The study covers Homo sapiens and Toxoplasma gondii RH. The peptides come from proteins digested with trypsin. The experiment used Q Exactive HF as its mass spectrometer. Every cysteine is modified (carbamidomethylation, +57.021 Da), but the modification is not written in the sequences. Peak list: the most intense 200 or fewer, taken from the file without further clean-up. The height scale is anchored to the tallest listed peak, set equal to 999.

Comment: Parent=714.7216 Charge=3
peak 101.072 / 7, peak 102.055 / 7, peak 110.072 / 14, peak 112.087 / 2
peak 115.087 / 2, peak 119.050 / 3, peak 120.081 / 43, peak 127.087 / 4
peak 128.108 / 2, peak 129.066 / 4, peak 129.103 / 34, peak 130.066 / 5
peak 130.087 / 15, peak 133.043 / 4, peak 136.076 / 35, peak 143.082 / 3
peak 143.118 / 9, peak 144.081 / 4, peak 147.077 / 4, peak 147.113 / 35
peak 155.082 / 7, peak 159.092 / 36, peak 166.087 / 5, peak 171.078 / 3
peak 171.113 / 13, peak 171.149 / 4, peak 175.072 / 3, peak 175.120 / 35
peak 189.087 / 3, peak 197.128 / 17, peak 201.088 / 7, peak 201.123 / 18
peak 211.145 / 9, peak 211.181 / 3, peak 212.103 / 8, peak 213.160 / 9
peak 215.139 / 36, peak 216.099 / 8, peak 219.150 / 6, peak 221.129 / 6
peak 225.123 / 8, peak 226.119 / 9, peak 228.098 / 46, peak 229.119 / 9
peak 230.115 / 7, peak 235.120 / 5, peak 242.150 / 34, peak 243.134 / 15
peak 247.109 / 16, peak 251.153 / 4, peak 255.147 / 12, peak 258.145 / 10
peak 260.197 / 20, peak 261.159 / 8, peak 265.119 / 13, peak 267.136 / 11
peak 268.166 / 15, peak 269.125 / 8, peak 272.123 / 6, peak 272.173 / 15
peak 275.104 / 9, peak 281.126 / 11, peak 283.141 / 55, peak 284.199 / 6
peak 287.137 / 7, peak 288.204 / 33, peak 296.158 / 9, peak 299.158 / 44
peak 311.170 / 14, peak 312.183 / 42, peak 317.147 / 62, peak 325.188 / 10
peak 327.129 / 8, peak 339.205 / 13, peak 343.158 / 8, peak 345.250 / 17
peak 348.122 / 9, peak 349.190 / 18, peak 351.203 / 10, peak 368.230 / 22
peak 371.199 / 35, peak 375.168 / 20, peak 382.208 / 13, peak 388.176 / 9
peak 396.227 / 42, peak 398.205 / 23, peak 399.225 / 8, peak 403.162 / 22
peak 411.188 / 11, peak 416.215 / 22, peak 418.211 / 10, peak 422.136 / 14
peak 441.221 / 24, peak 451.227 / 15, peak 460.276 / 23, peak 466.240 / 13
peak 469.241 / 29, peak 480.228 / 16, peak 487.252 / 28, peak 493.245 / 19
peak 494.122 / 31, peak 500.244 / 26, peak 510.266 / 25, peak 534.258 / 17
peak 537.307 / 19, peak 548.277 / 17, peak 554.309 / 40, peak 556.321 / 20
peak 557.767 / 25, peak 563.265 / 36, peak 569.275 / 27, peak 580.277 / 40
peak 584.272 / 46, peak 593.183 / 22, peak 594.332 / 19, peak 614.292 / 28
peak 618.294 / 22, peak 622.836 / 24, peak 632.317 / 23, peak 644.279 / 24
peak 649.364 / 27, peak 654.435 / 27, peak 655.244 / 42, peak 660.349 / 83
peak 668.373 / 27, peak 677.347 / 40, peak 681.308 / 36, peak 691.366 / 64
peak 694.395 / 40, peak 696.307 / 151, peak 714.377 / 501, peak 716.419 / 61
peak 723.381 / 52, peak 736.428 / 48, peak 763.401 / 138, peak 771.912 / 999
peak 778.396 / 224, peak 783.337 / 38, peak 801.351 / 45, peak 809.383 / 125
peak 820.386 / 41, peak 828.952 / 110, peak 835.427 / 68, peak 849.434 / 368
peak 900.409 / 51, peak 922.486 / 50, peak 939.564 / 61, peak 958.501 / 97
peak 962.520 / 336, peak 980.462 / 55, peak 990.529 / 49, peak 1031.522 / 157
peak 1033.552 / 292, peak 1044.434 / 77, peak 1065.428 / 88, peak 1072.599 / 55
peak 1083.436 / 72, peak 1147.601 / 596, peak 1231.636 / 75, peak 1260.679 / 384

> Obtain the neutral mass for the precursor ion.
Take the m/z, subtract 1.00728, multiply what remains by 3, and you get 2141.143 Da.

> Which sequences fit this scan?
  SSAAVALPGQLNALASHLEHR 0.99

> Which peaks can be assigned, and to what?
175.120 y(1) +R, 441.221 y(3) +EH, 554.309 y(4) +L, 691.366 y(5) +H, 778.396 y(6) +S, 849.434 y(7) +A, 962.520 y(8) +L, 1033.552 y(9) +A, 1147.601 y(10) +N, 1260.679 y(11) +L, 723.381 y(13)(2+) +GQ, 771.912 y(14)(2+) +P, 175.072 b(2) +SS, 317.147 b(4) +AA, 416.215 b(5) +V, 487.252 b(6) +A, 763.401 y(14)-NH3(2+), 228.098 b(3)-H2O, 398.205 b(5)-H2O, 469.241 b(6)-H2O, 147.077 a(2), 115.087 AA-CO internal, 127.087 PG-CO internal, 143.082 AA internal, 143.118 AV-CO internal, 155.082 PG internal, 171.113 AV internal, 211.145 LP internal, 212.103 SAA-H2O internal, 215.139 LE-CO internal, 225.123 LE-H2O internal, 230.115 SAA internal, 242.150 QL internal, 243.134 LE internal, 251.153 HL internal, 268.166 LPG internal, 283.141 PGQ internal, 284.199 VAL internal, 339.205 ALPG internal, 396.227 LPGQ internal, 510.266 PGQLN internal, 101.072 immonium Q, 102.055 immonium E, 110.072 immonium H, 112.087 immonium R-NH3

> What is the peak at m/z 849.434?
m/z 849.434, ion y(7), the last 7 residues (ASHLEHR), charge 1+.

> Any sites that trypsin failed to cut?
Count: 0.